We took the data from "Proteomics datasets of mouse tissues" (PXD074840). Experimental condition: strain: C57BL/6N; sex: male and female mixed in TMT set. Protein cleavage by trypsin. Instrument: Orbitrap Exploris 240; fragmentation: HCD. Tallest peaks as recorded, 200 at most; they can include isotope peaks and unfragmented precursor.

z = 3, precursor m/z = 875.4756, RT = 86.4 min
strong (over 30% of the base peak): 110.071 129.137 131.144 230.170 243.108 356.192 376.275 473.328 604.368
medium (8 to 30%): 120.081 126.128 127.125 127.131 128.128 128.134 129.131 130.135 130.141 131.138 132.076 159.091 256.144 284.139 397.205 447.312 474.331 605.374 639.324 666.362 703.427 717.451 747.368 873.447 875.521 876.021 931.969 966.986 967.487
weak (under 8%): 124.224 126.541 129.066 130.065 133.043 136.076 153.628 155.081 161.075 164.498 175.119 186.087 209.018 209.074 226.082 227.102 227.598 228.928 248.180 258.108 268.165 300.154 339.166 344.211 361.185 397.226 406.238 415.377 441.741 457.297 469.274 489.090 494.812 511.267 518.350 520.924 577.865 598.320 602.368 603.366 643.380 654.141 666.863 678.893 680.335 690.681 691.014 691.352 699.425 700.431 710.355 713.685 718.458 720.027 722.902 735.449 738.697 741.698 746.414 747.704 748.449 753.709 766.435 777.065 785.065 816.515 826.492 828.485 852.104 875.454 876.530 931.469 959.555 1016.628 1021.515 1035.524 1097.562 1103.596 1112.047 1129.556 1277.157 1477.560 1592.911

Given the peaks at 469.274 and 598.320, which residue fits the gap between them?
That is a gap of 129.046, so it matches glutamate (E) (residue mass 129.043).

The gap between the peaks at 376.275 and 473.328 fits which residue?
The step is 97.053; proline (P) has residue mass 97.053 and matches it.

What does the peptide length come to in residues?
20 residues long.

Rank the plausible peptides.
NQLLEQFPGIEPWLNQIMPK[+229.1629]
How sure: confident
Could also be: none in contention

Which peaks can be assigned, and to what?
y1 = 376.275 | y2 = 473.328 | y3 = 604.368 | y4 = 717.451 | y6 = 959.555 | b2 = 243.108 | b3 = 356.192 | b4 = 469.274 | b5 = 598.320 | b7 = 873.447 | y5-NH3 = 828.485 | b2-NH3 = 226.082 | b3-NH3 = 339.166 | int. PGI = 268.165 | int. GIE = 300.154 | int. PGIE = 397.205 | int. PWL = 397.226 | int. PWLN = 511.267 | int. PWLNQ = 639.324 | int. PGIEPW = 680.335 | F immonium = 120.081 | W immonium = 159.091 | intact tag = 230.170 | reporter ion = 126.128 | reporter ion = 127.125 | reporter ion = 127.131 | reporter ion = 128.128 | reporter ion = 128.134 | reporter ion = 129.131 | reporter ion = 129.137 | reporter ion = 130.135 | reporter ion = 130.141 | reporter ion = 131.138 | reporter ion = 131.144 | y2 iso1 = 474.331 | y3 iso1 = 605.374 | y4 iso1 = 718.458

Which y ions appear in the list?
y1, y2, y3, y4 and y6.

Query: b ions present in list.
b2, b3, b4, b5 and b7.

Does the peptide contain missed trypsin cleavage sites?
No missed cleavages.

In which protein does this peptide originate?
Malignant T-cell-amplified sequence 1 (Mcts1, Q9DB27), residues 27 to 46.